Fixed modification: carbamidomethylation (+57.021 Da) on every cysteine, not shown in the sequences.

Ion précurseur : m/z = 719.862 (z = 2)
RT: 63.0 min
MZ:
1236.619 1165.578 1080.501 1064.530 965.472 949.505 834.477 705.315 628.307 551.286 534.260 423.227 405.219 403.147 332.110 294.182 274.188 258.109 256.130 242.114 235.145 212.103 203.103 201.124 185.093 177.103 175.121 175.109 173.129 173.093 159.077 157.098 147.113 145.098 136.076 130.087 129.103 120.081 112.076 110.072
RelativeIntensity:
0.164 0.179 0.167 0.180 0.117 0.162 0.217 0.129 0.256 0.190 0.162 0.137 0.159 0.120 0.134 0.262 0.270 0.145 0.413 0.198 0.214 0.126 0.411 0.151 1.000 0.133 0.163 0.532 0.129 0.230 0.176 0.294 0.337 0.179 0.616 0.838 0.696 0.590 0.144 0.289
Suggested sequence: TTATDDIGLQEFK (0.99)
Calculated mass: 1437.6987 Da; Intensity explained: 68%; Bond coverage: 9 of 12; Protein match: Cytochrome c family protein (KsCSTR_29640, Q1Q5N8); Protein positions: 346-358; Protein's organism: Kuenenia stuttgartiensis; Measured neutral mass: 1437.709 Da
Fragment annotation: 120.081: imm F | 129.103: y1-H2O | 130.087: y1-NH3 | 145.098: int. TA-CO | 147.113: y1 | 173.093: int. TA | 175.109: a2 | 185.093: b2-H2O | 203.103: b2 | 256.130: b3-H2O | 258.109: int. QE | 294.182: y2 | 332.110: int. TDD | 403.147: int. ATDD | 405.219: y3-H2O | 423.227: y3 | 534.260: y4-NH3 | 551.286: y4 | 834.477: y7 | 949.505: y8 | 1064.530: y9 | 1165.578: y10 | 1236.619: y11

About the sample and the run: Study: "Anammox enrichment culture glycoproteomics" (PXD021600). The study covers Candidatus Kuenenia stuttgartensis and Candidatus Brocadia sapporoensis. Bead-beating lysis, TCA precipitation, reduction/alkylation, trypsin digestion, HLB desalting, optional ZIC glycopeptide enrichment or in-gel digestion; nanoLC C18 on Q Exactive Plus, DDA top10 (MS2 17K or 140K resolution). Sample details: material: enrichment culture biomass. Cleaved with trypsin. Fragment ions were generated by HCD.